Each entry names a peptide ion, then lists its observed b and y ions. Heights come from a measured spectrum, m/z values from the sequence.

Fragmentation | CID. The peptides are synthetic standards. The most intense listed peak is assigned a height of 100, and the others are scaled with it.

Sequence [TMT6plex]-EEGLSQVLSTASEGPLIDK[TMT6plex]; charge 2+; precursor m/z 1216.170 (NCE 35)
359.213  7% = b1
376.276  39% = y1
488.255  16% = b2
491.303  21% = y2
545.277  12% = b3
604.387  12% = y3
630.356  11% = y10²⁺
658.361  23% = b4
717.471  6% = y4
745.393  19% = b5
814.524  28% = y5
871.545  100% = y6
873.452  58% = b6
944.035  8% = y16²⁺
972.520  81% = b7
1000.588  19% = y7
1085.604  77% = b8
1087.620  62% = y8
1158.657  41% = y9
1172.636  28% = b9
1259.704  29% = y10
1273.684  9% = b10
1344.721  21% = b11
1346.736  61% = y11
1431.753  14% = b12
1459.821  51% = y12
1558.889  20% = y13
1560.795  41% = b13
1617.817  15% = b14
1686.948  7% = y14
1773.980  13% = y15
1827.954  8% = b16
1887.064  2% = y16
1941.038  12% = b17
1944.085  9% = y17

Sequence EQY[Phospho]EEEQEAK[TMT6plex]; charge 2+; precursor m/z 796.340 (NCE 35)
258.108  2% = b2
376.276  91% = y1
447.313  100% = y2
501.138  3% = b3
576.355  77% = y3
630.181  4% = b4
667.789  7% = y8²⁺
704.414  58% = y4
731.819  5% = y9²⁺
759.223  9% = b5
833.457  39% = y5
888.266  9% = b6
962.499  23% = y6
1016.324  9% = b7
1091.542  14% = y7
1145.367  13% = b8
1216.404  16% = b9
1334.571  6% = y8

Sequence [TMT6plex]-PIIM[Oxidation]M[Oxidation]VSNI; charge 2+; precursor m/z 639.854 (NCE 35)
246.145  6% = y2
333.177  19% = y3
440.307  12% = b2
553.391  25% = b3
579.281  25% = y5
700.427  100% = b4
726.316  12% = y6
839.400  6% = y7
847.462  6% = b5
946.530  50% = b6
1033.562  31% = b7

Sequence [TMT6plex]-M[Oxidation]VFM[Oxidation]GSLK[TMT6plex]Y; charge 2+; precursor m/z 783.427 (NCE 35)
377.206  22% = b1
476.274  15% = b2
539.339  23% = y2
595.328  14% = y8²⁺
623.342  17% = b3
652.423  14% = y3
692.890  100% = b8²⁺
739.455  8% = y4
770.378  7% = b4
796.477  25% = y5
827.399  3% = b5
914.431  4% = b6
943.512  13% = y6
1027.515  16% = b7
1090.580  27% = y7
1189.649  21% = y8

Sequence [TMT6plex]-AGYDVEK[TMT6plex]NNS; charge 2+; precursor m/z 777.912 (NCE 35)
301.207  7% = b1
358.229  7% = b2
521.292  10% = b3
611.348  26% = b7²⁺
636.319  100% = b4
668.369  34% = b8²⁺
691.394  29% = y4
725.391  88% = b9²⁺
735.387  15% = b5
820.436  12% = y5
864.430  25% = b6
919.505  77% = y6
1034.532  13% = y7
1197.595  4% = y8
1221.688  1% = b7
1254.616  16% = y9

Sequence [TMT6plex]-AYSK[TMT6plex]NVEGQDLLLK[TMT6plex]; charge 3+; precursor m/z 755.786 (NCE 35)
301.207  8% = b1
376.276  30% = y1
454.784  6% = b4²⁺
464.271  7% = b2
489.360  45% = y2
511.805  25% = b5²⁺
551.303  2% = b3
561.340  34% = b6²⁺
602.444  34% = y3
625.861  99% = b7²⁺
654.372  17% = b8²⁺
715.528  60% = y4
718.401  40% = b9²⁺
775.914  100% = b10²⁺
830.555  19% = y5
832.456  75% = b11²⁺
858.027  5% = y11²⁺
888.998  38% = b12²⁺
901.543  14% = y12²⁺
945.540  18% = b13²⁺
958.613  5% = y6
983.075  26% = y13²⁺
1015.635  32% = y7
1022.604  2% = b5
1121.672  2% = b6
1144.677  14% = y8
1243.746  2% = y9
1250.714  3% = b7
1357.789  2% = y10
1550.822  2% = b10
1776.990  1% = b12

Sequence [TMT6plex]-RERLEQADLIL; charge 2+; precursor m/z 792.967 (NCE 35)
386.271  2% = b1
457.274  3% = b5²⁺
473.297  1% = y4
515.314  2% = b2
521.304  3% = b6²⁺
535.814  1% = y9²⁺
556.822  3% = b7²⁺
614.336  100% = b8²⁺
670.878  10% = b9²⁺
671.415  8% = b3
727.420  15% = b10²⁺
913.542  3% = b5
1070.620  4% = y9
1199.663  2% = y10

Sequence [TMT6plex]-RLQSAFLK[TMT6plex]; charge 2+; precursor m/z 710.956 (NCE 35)
376.276  100% = y1
386.271  34% = b1
393.245  2% = b5²⁺
466.779  3% = b6²⁺
489.360  31% = y2
499.355  12% = b2
518.324  3% = y7²⁺
523.321  10% = b7²⁺
627.414  13% = b3
636.428  27% = y3
785.483  10% = b5
794.497  15% = y5
922.556  18% = y6
932.552  25% = b6
1035.640  64% = y7
1045.636  49% = b7

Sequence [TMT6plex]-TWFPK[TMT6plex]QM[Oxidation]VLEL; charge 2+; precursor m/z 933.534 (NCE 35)
331.218  9% = b1
473.297  3% = y4
517.297  22% = b2
559.842  4% = b5²⁺
601.854  2% = y8²⁺
620.332  3% = y5
623.871  22% = b6²⁺
664.366  48% = b3
675.389  3% = y9²⁺
697.389  16% = b7²⁺
746.923  35% = b8²⁺
748.391  3% = y6
761.418  3% = b4
768.428  1% = y10²⁺
803.465  75% = b9²⁺
867.986  100% = b10²⁺
1105.649  3% = y7
1118.676  6% = b5
1202.702  45% = y8
1246.735  5% = b6
1349.770  15% = y9
1535.849  8% = y10

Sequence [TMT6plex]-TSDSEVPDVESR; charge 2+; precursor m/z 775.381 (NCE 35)
262.151  36% = y2
331.218  6% = b1
391.194  1% = y3
418.250  5% = b2
490.262  90% = y4
533.277  88% = b3
605.289  3% = y5
620.309  6% = b4
702.342  31% = y6
749.352  53% = b5
801.410  28% = y7
848.420  67% = b6
930.453  5% = y8
945.473  2% = b7
1017.485  94% = y9
1060.500  100% = b8
1132.512  6% = y10
1159.568  8% = b9
1219.544  13% = y11
1288.611  35% = b10
1375.643  6% = b11

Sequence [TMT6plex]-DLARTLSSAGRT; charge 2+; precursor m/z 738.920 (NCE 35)
345.197  7% = b1
404.225  1% = y4
458.281  2% = b2
493.795  2% = b7²⁺
510.283  1% = y10²⁺
529.318  3% = b3
537.311  1% = b8²⁺
566.825  100% = y11²⁺
572.830  2% = b9²⁺
578.289  2% = y6
601.341  3% = b10²⁺
679.391  77% = b11²⁺
685.419  5% = b4
691.373  5% = y7
786.467  2% = b5
792.421  5% = y8
948.522  1% = y9
986.583  1% = b7
1132.643  3% = y11
1144.652  1% = b9
1201.674  1% = b10

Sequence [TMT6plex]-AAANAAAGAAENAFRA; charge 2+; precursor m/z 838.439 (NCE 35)
246.156  1% = y2
301.207  33% = b1
372.244  43% = b2
393.224  6% = y3
443.282  39% = b3
464.262  7% = y4
489.244  3% = y10²⁺
557.324  75% = b4
560.281  1% = y12²⁺
578.305  67% = y5
628.362  82% = b5
652.821  5% = y14²⁺
699.399  91% = b6
707.347  16% = y6
770.436  72% = b7
778.384  28% = y7
793.915  96% = b15²⁺
827.457  14% = b8
849.421  14% = y8
898.494  49% = b9
906.443  86% = y9
969.531  30% = b10
977.480  88% = y10
1048.517  100% = y11
1098.574  53% = b11
1119.554  53% = y12
1212.617  15% = b12
1233.597  71% = y13
1283.654  17% = b13
1304.634  59% = y14
1375.671  67% = y15
1430.723  7% = b14